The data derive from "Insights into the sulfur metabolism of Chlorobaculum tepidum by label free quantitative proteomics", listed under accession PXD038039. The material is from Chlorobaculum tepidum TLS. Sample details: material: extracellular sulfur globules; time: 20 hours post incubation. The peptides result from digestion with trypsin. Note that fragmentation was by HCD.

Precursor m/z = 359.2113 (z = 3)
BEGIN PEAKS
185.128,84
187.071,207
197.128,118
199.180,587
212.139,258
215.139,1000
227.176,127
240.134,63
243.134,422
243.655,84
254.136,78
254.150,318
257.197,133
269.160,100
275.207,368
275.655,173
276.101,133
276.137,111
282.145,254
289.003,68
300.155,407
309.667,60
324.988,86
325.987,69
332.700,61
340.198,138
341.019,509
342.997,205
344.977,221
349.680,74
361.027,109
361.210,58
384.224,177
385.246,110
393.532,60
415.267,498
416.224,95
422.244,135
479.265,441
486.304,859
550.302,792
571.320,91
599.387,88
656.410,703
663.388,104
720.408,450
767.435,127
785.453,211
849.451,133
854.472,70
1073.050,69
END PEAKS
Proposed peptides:
1. ILEGIAGM[Oxidation]KK, 99%
Formula: C47H86N12O14S
Mass error: +1.3 ppm
Matched intensity: 57%
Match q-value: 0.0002
Organism: Chlorobaculum tepidum
Precursor neutral mass: 1074.612 Da
Matched peaks: 275.207 y2 | 422.244 y3 | 479.265 y4 | 240.134 y4 2+ | 550.302 y5 | 275.655 y5 2+ | 663.388 y6 | 720.408 y7 | 849.451 y8 | 227.176 b2 | 257.197 y2-H2O | 415.267 y4-CH4SO | 486.304 y5-CH4SO | 243.655 y5-CH4SO 2+ | 599.387 y6-CH4SO | 656.410 y7-CH4SO | 785.453 y8-CH4SO | 416.224 y8-H2O 2+ | 199.180 a2 | 276.101 int AGM[Oxidation] | 282.145 int LEG-H2O | 300.155 int LEG